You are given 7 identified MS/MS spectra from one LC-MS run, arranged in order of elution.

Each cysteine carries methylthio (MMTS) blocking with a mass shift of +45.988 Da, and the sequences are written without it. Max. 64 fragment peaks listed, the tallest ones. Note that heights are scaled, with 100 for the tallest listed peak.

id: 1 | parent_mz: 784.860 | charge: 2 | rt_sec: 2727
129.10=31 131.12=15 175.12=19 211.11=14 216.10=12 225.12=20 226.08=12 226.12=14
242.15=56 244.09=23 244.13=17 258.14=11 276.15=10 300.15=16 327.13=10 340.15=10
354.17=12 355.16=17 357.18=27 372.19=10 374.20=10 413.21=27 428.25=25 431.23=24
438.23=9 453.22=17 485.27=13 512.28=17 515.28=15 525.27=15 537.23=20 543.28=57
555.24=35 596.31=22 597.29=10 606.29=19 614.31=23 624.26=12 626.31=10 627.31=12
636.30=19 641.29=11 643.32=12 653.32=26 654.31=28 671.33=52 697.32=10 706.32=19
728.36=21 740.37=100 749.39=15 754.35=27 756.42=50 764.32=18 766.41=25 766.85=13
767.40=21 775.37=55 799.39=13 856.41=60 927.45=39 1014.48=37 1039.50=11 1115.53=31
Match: (-17.03)-QVENTSAGATDVHEK - 0.99
Bond coverage: 12 of 14
Taxon: Saccharomyces cerevisiae
Annotation: 129.10 (y1-H2O) | 211.11 (b2) | 216.10 (internal-SAG) | 258.14 (y2-H2O) | 276.15 (y2) | 340.15 (b3) | 413.21 (y3) | 512.28 (y4) | 537.23 (b5-H2O) | 555.24 (b5) | 606.29 (y12-H2O++) | 624.26 (b6-H2O) | 627.31 (y5) | 728.36 (y6) | 799.39 (y7) | 856.41 (y8) | 927.45 (y9) | 1014.48 (y10) | 1115.53 (y11)

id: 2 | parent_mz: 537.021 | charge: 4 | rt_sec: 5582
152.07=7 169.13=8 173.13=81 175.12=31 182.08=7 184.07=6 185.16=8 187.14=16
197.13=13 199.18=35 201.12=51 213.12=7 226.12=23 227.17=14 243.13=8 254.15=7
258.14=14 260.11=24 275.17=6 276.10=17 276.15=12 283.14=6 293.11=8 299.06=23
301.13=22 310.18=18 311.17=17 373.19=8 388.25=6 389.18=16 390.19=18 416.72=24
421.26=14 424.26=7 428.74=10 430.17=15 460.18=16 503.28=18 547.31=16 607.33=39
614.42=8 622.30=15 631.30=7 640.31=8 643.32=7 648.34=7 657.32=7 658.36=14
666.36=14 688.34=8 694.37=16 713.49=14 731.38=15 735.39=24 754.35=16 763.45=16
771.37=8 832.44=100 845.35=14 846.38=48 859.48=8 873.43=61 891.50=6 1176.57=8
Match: KREENNLEYHPQWFVR - 0.99
Bond coverage: 9 of 15
Taxon: Saccharomyces cerevisiae
Annotation: 175.12 (y1) | 416.72 (y6++) | 421.26 (y3) | 430.17 (internal-EYH) | 607.33 (y4) | 622.30 (y9-H2O++) | 631.30 (y9++) | 640.31 (b5-NH3) | 657.32 (b5) | 735.39 (y5) | 754.35 (b6-NH3) | 771.37 (b6) | 832.44 (y6) | 1176.57 (b9)

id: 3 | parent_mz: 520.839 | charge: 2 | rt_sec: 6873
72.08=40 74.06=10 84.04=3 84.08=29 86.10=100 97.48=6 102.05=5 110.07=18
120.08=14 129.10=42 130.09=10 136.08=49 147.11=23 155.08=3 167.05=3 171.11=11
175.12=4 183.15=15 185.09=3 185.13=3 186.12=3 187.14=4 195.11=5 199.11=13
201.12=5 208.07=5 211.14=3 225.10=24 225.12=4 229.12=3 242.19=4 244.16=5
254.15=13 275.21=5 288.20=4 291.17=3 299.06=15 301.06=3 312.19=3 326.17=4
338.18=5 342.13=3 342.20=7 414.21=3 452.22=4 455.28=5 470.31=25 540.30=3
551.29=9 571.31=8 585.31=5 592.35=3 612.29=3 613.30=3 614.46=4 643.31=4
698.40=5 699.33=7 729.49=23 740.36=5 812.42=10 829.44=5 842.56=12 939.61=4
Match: TPLDILLKK - 0.99
Bond coverage: 7 of 8
Taxon: Saccharomyces cerevisiae
Annotation: 74.06 (a1) | 84.08 (K-NH3 immonium) | 86.10 (L/I immonium) | 129.10 (y1-H2O) | 130.09 (y1-NH3) | 147.11 (y1) | 171.11 (a2) | 199.11 (b2) | 275.21 (y2) | 312.19 (b3) | 326.17 (internal-PLD) | 342.20 (internal-LDI) | 455.28 (internal-LDIL) | 470.31 (y8++) | 540.30 (b5) | 614.46 (y5) | 729.49 (y6) | 842.56 (y7) | 939.61 (y8)

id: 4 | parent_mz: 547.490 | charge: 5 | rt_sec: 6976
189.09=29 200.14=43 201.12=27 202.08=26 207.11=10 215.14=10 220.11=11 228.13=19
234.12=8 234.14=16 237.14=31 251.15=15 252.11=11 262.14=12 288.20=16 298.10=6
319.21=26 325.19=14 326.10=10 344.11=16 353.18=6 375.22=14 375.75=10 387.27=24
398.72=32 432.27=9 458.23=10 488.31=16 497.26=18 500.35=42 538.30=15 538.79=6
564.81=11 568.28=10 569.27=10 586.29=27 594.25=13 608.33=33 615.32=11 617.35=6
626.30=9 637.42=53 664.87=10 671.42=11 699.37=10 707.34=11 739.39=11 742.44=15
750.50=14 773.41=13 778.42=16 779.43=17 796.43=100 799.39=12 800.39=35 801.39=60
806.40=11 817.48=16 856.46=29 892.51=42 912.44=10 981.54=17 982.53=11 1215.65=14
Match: TSNLNFNHIINHLSFGKPIQSHSK - 0.90
Bond coverage: 11 of 23
Taxon: Saccharomyces cerevisiae
Annotation: 189.09 (b2) | 234.14 (y2) | 398.72 (y7++) | 458.23 (y4) | 564.81 (y10++) | 568.28 (y5-H2O) | 569.27 (y5-NH3) | 586.29 (y5) | 608.33 (y11++) | 626.30 (b11-NH3++) | 664.87 (y12++) | 699.37 (y6) | 773.41 (y20+++) | 778.42 (y7-H2O) | 796.43 (y7) | 981.54 (y9) | 1215.65 (y11)

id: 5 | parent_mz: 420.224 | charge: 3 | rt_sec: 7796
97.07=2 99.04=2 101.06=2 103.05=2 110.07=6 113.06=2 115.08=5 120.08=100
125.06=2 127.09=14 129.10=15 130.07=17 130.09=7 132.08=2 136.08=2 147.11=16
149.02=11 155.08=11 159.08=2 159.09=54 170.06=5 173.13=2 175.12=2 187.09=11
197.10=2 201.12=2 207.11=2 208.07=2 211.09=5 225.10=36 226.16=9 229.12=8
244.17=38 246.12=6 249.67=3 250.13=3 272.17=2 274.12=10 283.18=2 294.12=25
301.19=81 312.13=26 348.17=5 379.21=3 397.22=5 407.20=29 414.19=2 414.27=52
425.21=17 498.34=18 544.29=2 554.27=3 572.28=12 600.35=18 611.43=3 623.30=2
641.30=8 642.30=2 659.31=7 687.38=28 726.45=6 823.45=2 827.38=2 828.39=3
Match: SHSIFSWLGPK - 0.99
Bond coverage: 9 of 10
Taxon: Saccharomyces cerevisiae
Annotation: 110.07 (H immonium) | 120.08 (F immonium) | 127.09 (internal-GP-CO) | 129.10 (y1-H2O) | 130.09 (y1-NH3) | 147.11 (y1) | 155.08 (internal-GP) | 159.09 (W immonium) | 173.13 (internal-SI-CO) | 197.10 (a2) | 201.12 (internal-SI) | 225.10 (b2) | 226.16 (y2-H2O) | 244.17 (y2) | 246.12 (internal-SW-CO) | 274.12 (internal-SW) | 283.18 (y3-H2O) | 294.12 (b3-H2O) | 301.19 (y3) | 312.13 (b3) | 397.22 (a4) | 407.20 (b4-H2O) | 414.27 (y4) | 425.21 (b4) | 544.29 (a5) | 554.27 (b5-H2O) | 572.28 (b5) | 600.35 (y5) | 641.30 (b6-H2O) | 659.31 (b6) | 687.38 (y6) | 827.38 (b7-H2O)

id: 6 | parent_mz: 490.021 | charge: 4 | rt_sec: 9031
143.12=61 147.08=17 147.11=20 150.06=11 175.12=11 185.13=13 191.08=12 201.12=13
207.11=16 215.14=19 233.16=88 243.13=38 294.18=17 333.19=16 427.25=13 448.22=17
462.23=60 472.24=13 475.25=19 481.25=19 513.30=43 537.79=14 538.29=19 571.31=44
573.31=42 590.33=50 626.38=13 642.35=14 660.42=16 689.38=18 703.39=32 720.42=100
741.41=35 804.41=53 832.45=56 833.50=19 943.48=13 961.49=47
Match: GIKVDLDAAIEELKEASR - 0.99
Bond coverage: 11 of 17
Taxon: Saccharomyces cerevisiae
Annotation: 143.12 (a2) | 175.12 (y1) | 185.13 (internal-AI) | 215.14 (internal-IE-CO) | 243.13 (internal-IE) | 333.19 (y3) | 462.23 (y4) | 472.24 (y8-H2O++) | 481.25 (y8++) | 513.30 (b5) | 537.79 (y9++) | 573.31 (y10++) | 590.33 (y5) | 626.38 (b6) | 741.41 (b7) | 832.45 (y7) | 943.48 (y8-H2O) | 961.49 (y8)

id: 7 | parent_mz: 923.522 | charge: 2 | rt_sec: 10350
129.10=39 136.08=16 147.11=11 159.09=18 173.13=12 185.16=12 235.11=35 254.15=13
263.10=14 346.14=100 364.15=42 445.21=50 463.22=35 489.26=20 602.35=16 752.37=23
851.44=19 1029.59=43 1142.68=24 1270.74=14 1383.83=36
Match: DFTVIQLSNLILDNIK - 0.99
Bond coverage: 9 of 15
Taxon: Saccharomyces cerevisiae
Annotation: 129.10 (y1-H2O) | 147.11 (y1) | 235.11 (a2) | 263.10 (b2) | 346.14 (b3-H2O) | 364.15 (b3) | 445.21 (b4-H2O) | 463.22 (b4) | 489.26 (y4) | 602.35 (y5) | 1029.59 (y9) | 1142.68 (y10) | 1270.74 (y11) | 1383.83 (y12)

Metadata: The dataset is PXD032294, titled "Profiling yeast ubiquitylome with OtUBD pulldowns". Origin (species): Saccharomyces cerevisiae. Sample details: material: whole cell lysate, affinity pulldown eluate; medium: YPD; time: mid-exponential phase. The proteins were cleaved with trypsin. Tandem mass spectra were obtained on Q Exactive.